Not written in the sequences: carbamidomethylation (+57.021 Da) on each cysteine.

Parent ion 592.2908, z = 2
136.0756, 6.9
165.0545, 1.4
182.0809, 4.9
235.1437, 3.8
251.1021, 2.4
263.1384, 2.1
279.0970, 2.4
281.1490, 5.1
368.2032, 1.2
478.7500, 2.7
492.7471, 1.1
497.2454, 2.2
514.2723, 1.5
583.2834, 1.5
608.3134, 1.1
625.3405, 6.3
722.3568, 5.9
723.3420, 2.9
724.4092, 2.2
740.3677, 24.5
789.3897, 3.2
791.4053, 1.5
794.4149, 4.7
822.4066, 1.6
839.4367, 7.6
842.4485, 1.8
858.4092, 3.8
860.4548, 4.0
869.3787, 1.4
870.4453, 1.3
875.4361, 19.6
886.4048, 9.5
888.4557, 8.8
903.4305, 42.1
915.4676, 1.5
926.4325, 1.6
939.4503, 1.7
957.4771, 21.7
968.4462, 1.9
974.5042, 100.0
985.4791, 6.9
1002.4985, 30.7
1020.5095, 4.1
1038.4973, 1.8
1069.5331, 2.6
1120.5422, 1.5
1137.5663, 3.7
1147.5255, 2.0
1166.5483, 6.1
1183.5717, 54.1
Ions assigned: 182.08: y1; 281.15: y2; 1069.53: y8; 368.20: b3; 497.25: b4; 625.34: b5; 740.37: b6; 903.43: b7; 1002.50: b8; 263.14: y2-H2O; 608.31: b5-NH3; 722.36: b6-H2O; 723.34: b6-NH3; 886.40: b7-NH3; 985.48: b8-NH3; 492.75: b8-H2O++; 875.44: a7; 974.50: a8; 583.28: precursor-H2O++; 1183.57: precursor; 789.39: int. PREKDY; 136.08: imm(Y)
Sequences that fit:
  NPREKDYVY - 0.99
Chemical formula: C53H78N14O17; Explained intensity: 77%; Bond coverage: 7 of 8; Measured neutral mass: 1182.567 Da; Residues whose order the peaks leave open: P2-R3

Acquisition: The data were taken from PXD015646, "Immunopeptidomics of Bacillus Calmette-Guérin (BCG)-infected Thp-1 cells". Conditions of this sample: organism: Homo sapiens infected with Mycobacterium bovis BCG; strain: THP-1; material: macrophage-like cells (PMA-differentiated); treatment: infection with BCG-GFP; extract: HLA class I-bound peptides (W6/32 immunoprecipitation); fraction: pooled even HPLC fractions. Undigested sample; no protease applied. Spectra from Orbitrap Fusion Lumos.